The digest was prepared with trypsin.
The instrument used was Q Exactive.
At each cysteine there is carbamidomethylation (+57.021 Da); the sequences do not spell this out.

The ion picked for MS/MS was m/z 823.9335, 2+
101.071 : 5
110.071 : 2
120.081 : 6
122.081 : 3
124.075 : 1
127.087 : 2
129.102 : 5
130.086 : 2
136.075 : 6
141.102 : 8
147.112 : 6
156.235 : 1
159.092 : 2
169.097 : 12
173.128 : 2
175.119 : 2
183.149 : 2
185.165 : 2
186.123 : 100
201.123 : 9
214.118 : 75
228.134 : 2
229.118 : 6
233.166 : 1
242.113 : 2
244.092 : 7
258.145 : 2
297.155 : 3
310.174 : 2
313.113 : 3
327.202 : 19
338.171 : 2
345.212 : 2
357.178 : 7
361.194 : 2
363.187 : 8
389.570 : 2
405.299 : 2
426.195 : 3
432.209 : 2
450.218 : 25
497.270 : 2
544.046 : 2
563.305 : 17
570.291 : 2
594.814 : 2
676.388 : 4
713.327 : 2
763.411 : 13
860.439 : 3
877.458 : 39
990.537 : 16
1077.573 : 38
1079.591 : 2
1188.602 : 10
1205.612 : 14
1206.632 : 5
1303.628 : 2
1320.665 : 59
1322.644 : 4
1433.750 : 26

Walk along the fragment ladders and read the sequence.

Given a precursor m/z of 823.9335 and a charge of 2+, the neutral mass equals 1645.852 Da.

y ladder from the C-terminus, baseline water + proton = 19.018:
y1 147.112: +128.094 = K
y3 363.187: +216.075 = maybe D + T, or E + S; order not shown
y4 450.218: +87.031 = S
y5 563.305: +113.087 = L/I
y6 676.388: +113.083 = L/I
y7 763.411: +87.023 = S
y8 877.458: +114.047 = N
y9 990.537: +113.079 = L/I
y10 1077.573: +87.036 = S
y12 1320.665: +243.092 = maybe D + Q, or E + N, or G + W; order not shown
y13 1433.750: +113.085 = L/I
MH+ exceeds the last y ion by 213.11, corresponding to maybe G + R, or N + V; order not shown

b fragments, read from the N-terminus, starting with one proton (1.007):
b2 214.118: +213.111 = maybe G + R, or N + V; order not shown
b3 327.202: +113.084 = L/I
b5 570.291: +243.089 = maybe D + Q, or E + N, or G + W; order not shown

From these steps alone: (213.111 Da)L(243.089 Da)SLNSLLS(216.075 Da)K. L is written for L/I.

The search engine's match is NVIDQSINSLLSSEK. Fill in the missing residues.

The gap of 213.111 is NV, calculated 213.111.
The gap of 243.089 is DQ, calculated 243.086.
The gap of 216.075 is SE, calculated 216.075.
The peptide's calculated mass is 1645.852 Da.

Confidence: 0.99
Labelled peaks: immonium Q = 101.071, y1-H2O = 129.102, y1-NH3 = 130.086, y1 = 147.112, int(SI-CO) = 173.128, a2 = 186.123, int(SI) = 201.123, b2 = 214.118, int(IN) = 228.134, int(ID) = 229.118, int(DQ) = 244.092, y2-H2O = 258.145, b3-NH3 = 310.174, b3 = 327.202, int(IDQ) = 357.178, y3 = 363.187, y4-H2O = 432.209, y4 = 450.218, y5 = 563.305, b5 = 570.291, y11-NH3(2+) = 594.814, y6 = 676.388, y7 = 763.411, y8-NH3 = 860.439, y8 = 877.458, y9 = 990.537, y10 = 1077.573, y11-NH3 = 1188.602, y12-NH3 = 1303.628, y12 = 1320.665, y13 = 1433.750